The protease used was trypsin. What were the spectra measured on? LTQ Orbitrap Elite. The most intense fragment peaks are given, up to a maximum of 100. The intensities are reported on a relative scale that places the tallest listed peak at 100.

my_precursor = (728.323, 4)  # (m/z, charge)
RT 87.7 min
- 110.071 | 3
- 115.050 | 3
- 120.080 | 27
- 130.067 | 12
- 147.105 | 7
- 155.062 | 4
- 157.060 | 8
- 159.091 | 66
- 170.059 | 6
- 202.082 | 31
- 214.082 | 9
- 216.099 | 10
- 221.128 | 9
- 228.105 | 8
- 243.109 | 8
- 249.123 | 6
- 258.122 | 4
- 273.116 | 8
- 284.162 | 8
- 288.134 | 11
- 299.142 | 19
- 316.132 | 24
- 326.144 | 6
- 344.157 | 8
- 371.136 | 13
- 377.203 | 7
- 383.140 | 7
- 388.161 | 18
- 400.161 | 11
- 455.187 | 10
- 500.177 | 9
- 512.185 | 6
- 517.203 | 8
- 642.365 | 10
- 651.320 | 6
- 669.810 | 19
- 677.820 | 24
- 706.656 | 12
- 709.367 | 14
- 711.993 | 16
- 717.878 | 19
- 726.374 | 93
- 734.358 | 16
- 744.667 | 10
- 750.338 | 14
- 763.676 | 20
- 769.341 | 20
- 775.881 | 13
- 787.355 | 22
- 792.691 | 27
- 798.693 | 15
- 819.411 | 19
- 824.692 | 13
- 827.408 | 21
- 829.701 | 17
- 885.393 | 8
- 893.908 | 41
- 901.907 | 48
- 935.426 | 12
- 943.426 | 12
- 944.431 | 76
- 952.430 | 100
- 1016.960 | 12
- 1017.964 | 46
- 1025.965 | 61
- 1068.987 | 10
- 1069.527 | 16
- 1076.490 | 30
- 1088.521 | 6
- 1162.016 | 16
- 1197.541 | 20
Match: SNWEAGNTFTC(+45.99)SVLHEGLH(+15.99)NHHTEK, uncertain, 45%; alternatively SNWEAGNTFTC(+45.99)SVLH(+15.99)EGLHNHHTEK, outside chance, 10%; alternatively SNWEAGNTFTC(+45.99)SVLHEGLHNH(+15.99)HTEK, outside chance, 5%; alternatively SNWEAGNTFTC(+45.99)SVLHEGLHNHH(+15.99)TEK, outside chance, 5%
Same sequence; the site is what is uncertain.
Annotated peaks (best match): 110.071 immonium H, 120.080 immonium F, 130.067 y2-NH3++, 159.091 immonium W, 202.082 b2, 216.099 int(NT), 243.109 int(AGN), 249.123 y4-NH3++, 288.134 int(WE-CO), 316.132 int(WE), 344.157 int(AGNT), 371.136 b3-NH3, 377.203 y3, 388.161 b3, 500.177 b4-NH3, 517.203 b4, 651.320 y5, 677.820 y11++, 734.358 y12++, 798.693 y21+++, 827.408 y14++, 901.907 y15++, 943.426 y16-H2O++, 952.430 y16++, 1016.960 y17-H2O++, 1025.965 y17++, 1076.490 y18++, 1088.521 y9, 1162.016 y20++, 1197.541 y21++